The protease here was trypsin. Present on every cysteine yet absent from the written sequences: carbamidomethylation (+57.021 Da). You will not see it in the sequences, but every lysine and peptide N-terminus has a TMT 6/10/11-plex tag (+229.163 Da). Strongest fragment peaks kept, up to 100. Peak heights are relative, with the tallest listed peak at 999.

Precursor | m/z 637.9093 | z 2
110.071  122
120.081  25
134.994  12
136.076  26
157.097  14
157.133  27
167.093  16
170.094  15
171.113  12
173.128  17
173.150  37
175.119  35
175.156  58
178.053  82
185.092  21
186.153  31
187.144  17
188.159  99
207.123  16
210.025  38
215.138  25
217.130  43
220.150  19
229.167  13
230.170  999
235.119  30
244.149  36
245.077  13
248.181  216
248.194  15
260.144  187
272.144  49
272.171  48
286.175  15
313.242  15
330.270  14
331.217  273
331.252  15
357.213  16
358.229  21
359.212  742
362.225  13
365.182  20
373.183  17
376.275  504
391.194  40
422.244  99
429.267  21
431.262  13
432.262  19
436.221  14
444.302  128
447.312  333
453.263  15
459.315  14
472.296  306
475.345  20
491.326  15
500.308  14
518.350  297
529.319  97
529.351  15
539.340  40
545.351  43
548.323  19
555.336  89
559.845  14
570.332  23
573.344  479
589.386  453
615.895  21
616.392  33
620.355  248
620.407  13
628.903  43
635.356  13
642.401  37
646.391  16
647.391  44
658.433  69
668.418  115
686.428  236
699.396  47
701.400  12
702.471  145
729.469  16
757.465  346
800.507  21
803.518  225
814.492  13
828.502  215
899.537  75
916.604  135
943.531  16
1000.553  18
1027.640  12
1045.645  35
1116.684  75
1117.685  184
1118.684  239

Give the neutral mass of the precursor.
1273.804 Da; that is (m/z − 1.00728) times 2.

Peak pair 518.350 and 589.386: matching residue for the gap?
They sit 71.036 apart, and that matches alanine (A) (residue mass 71.037).

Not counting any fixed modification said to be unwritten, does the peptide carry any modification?
No.

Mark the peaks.
y1 +K at 376.28; y2 +A at 447.31; y3 +A at 518.35; y4 +A at 589.39; y5 +I at 702.47; y6 +T at 803.52; y7 +I at 916.60; b1 +E at 359.21; b2 +I at 472.30; b3 +T at 573.34; b4 +I at 686.43; b5 +A at 757.47; b6 +A at 828.50; b7 +A at 899.54; b3-H2O at 555.34; b4-H2O at 668.42; a1 at 331.22; a2 at 444.30; a3 at 545.35; a4 at 658.43; a5 at 729.47; a6 at 800.51; precursor-H2O 2+ at 628.90; int IT-CO at 187.14; int IT at 215.14; int TIA at 286.18; int TIAA at 357.21; cleaved tag at 230.17

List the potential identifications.
EITIAAAK (high)

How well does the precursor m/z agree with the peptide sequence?
The m/z calculates to 637.9078, so the error is +2.3 ppm.

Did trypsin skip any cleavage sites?
Zero missed sites.

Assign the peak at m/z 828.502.
m/z 828.502 corresponds to b6, i.e. the first 6 residues (EITIAA), charge 1+.

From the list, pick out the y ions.
y1, y2, y3, y4, y5, y6 and y7.